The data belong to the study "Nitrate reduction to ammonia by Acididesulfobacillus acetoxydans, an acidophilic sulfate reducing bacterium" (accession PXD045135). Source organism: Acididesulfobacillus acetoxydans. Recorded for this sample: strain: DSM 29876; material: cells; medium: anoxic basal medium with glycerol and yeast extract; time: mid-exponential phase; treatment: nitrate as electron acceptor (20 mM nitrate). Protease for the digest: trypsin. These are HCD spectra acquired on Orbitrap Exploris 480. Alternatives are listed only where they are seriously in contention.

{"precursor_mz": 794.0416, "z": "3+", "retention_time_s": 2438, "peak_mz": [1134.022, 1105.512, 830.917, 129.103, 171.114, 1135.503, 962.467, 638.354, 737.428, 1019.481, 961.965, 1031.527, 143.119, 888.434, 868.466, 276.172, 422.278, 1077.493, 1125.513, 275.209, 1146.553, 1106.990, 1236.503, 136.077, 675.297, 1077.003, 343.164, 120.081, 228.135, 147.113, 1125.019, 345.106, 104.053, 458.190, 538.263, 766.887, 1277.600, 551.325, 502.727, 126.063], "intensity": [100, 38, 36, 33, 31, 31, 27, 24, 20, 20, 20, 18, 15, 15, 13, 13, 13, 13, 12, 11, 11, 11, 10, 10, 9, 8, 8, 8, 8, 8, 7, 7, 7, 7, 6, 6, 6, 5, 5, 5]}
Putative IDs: {"LGGDDFDQRVMDYMVSEFKK": "99%"}
Elemental formula: C104H158N26O34S2 | Theoretical neutral mass: 2379.0875 Da | Explained intensity: 88% | Bond coverage: 19 of 19 | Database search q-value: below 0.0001 | Protein match: Chaperone protein DnaK (dnaK, A0A8S0WDN3) | Protein positions: 198-217 | Organism: Acididesulfobacillus acetoxydans | Order not shown by the fragments: none
Ion assignments: 1134.022 = y19^2 | 1105.512 = y18^2 | 830.917 = y13^2 | 129.103 = y1-H2O | 171.114 = b2 | 962.467 = y15^2+i | 638.354 = y5 | 737.428 = y6 | 1019.481 = y16^2 | 961.965 = y15^2 | 1031.527 = y8 | 143.119 = a2 | 888.434 = y14^2 | 868.466 = y7 | 276.172 = internal-FK | 422.278 = y3 | 1125.513 = y19-NH3^2 | 275.209 = y2 | 1146.553 = y9 | 136.077 = Y immonium | 675.297 = b12^2 | 1077.003 = y17^2 | 343.164 = b4 | 120.081 = F immonium | 228.135 = b3 | 147.113 = y1 | 1125.019 = y19-H2O^2 | 345.106 = internal-GGDD | 104.053 = M immonium | 458.190 = b5 | 766.887 = y12^2 | 1277.600 = y10 | 551.325 = y4 | 502.727 = b9^2